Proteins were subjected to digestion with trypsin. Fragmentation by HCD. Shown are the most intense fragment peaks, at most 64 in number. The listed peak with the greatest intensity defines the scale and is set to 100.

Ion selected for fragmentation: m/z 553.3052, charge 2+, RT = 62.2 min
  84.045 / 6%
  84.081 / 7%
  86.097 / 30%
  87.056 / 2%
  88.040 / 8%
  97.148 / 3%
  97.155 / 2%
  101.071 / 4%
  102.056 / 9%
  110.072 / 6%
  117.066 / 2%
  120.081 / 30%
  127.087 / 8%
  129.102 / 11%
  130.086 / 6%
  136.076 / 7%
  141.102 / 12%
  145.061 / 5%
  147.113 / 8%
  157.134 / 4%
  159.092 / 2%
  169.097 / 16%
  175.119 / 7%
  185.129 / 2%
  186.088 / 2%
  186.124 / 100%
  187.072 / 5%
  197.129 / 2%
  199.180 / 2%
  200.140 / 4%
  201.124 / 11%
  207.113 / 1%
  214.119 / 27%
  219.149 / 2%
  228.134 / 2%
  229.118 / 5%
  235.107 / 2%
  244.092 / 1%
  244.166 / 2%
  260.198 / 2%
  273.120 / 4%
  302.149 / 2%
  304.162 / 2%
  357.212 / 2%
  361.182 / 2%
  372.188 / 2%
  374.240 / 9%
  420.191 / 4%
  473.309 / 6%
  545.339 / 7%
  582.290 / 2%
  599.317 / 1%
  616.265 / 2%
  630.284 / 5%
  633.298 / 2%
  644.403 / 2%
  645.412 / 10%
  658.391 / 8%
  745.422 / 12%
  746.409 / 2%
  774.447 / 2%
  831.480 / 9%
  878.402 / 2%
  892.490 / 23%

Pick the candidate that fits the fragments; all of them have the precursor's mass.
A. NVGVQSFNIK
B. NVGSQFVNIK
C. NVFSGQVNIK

Option C.

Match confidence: 99%
Fragment ions: imm. Q-NH3 (84.045), imm. K-NH3 (84.081), imm. L/I (86.097), a1 (87.056), imm. Q (101.071), int SG-CO (117.066), imm. F (120.081), y1-H2O (129.102), y1-NH3 (130.086), int SG (145.061), y1 (147.113), int GQ (186.088), a2 (186.124), int QV-CO (200.140), int FS-CO (207.113), b2 (214.119), int QV (228.134), int FS (235.107), y2 (260.198), int SGQ (273.120), y3-NH3 (357.212), int SGQV (372.188), y3 (374.240), int FSGQ (420.191), y4 (473.309), b6 (633.298), y6 (658.391), y7 (745.422), y8 (892.490)